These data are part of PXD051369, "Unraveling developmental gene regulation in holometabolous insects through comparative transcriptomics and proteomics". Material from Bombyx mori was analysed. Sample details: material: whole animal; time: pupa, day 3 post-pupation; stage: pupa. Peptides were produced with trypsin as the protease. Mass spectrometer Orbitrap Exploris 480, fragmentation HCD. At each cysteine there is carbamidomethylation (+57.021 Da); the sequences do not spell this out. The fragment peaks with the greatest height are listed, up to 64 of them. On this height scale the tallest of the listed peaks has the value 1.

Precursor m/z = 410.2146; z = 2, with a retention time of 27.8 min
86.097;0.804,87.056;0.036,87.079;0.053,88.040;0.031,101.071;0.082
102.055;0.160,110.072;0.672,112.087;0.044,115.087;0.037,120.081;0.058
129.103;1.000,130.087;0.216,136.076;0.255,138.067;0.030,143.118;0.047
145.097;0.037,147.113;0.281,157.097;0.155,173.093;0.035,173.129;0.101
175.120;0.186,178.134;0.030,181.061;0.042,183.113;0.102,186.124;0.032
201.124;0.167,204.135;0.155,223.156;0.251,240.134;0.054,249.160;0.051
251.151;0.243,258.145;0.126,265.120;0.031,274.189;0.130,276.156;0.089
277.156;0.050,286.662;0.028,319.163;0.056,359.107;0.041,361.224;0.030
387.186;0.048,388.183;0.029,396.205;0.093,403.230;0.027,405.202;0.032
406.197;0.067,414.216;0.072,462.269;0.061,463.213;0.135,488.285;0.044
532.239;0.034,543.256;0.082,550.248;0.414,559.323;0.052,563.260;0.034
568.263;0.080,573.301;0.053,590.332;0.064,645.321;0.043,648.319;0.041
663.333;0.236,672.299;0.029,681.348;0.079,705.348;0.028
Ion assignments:
mz,ion
129.103,a2
86.097,Imm-L/I
550.248,y6
147.113,y1
663.333,y7
130.087,y1-NH3
201.124,int. LS
157.097,b2
204.135,y2
463.213,y5
258.145,int. LSG
183.113,int. LS-H2O
173.129,int. LS-CO
406.197,y4
319.163,y3
240.134,int. LSG-H2O
645.321,y7-H2O
532.239,y6-H2O
186.124,y2-H2O
88.040,Imm-D
388.183,y4-H2O
Best match: GVLSGSDGK (very strong)
Modified residues: none
Calculated monoisotopic mass: 818.4134 Da
Matched intensity: 54%
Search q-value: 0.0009